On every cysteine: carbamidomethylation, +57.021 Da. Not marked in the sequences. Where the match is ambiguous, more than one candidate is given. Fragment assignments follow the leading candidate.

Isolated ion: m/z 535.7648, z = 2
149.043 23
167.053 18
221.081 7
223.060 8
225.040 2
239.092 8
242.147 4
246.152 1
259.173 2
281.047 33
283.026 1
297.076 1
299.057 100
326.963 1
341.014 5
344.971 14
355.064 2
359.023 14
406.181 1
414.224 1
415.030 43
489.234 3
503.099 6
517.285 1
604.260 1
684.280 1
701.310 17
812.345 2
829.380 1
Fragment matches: y2 at 246.15, y4 at 489.23, y5 at 604.26, y6 at 701.31, b3 at 242.15, y6-NH3 at 684.28, y7-NH3 at 812.35, y7-H2O^2+ at 406.18
Leading candidate: AGLQPDNEAR (very likely)
Modified residues: none
Theoretical neutral mass: 1069.5152 Da
Precursor error: -0.2 ppm
Matched intensity: 10%
Neutral mass: 1069.515 Da
Residues whose order the peaks leave open: A1-L3, N7-E8, A9-R10

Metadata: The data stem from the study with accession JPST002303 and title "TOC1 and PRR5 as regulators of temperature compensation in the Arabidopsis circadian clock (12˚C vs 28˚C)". The sample was prepared from Arabidopsis thaliana. The peptides come from proteins digested with trypsin. MS2 spectra: HCD, acquired on Orbitrap Exploris 480.